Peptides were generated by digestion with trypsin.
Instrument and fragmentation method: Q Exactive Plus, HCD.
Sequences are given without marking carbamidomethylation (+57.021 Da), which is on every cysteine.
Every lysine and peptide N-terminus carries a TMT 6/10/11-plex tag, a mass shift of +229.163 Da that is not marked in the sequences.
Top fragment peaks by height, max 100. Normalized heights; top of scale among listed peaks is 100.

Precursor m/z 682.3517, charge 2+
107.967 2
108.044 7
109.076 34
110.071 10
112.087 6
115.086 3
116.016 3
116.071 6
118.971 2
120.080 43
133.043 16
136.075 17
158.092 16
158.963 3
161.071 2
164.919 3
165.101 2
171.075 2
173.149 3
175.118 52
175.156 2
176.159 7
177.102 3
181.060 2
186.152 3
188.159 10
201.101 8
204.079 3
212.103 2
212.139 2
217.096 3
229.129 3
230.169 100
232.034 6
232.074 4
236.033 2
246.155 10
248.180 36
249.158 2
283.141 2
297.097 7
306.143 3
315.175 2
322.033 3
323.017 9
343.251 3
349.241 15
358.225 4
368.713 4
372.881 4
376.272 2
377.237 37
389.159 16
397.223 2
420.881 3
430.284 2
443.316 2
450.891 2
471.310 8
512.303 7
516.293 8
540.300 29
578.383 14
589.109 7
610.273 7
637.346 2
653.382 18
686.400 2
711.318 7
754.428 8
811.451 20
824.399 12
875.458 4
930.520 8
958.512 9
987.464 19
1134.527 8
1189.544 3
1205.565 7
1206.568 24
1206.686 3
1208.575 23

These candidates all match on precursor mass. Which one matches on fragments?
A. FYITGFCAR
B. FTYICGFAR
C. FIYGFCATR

Candidate A. Ion types: b and y; matched: 12 for A, 6 for B and 5 for C.

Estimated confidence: near certain
Fragment matches: 112.087 is immonium R-NH3, 120.080 is immonium F, 133.043 is immonium C(cam), 136.075 is immonium Y, 158.092 is y(1)-NH3, 175.118 is y(1), 204.079 is internal CA-CO, 229.129 is y(2)-NH3, 230.169 is intact tag, 232.074 is internal CA, 246.155 is y(2), 306.143 is internal TGF, 349.241 is a(1), 377.237 is b(1), 389.159 is y(3)-NH3, 512.303 is a(2), 540.300 is b(2), 610.273 is y(5), 653.382 is b(3), 711.318 is y(6), 754.428 is b(4), 811.451 is b(5), 824.399 is y(7), 930.520 is a(6), 958.512 is b(6), 987.464 is y(8)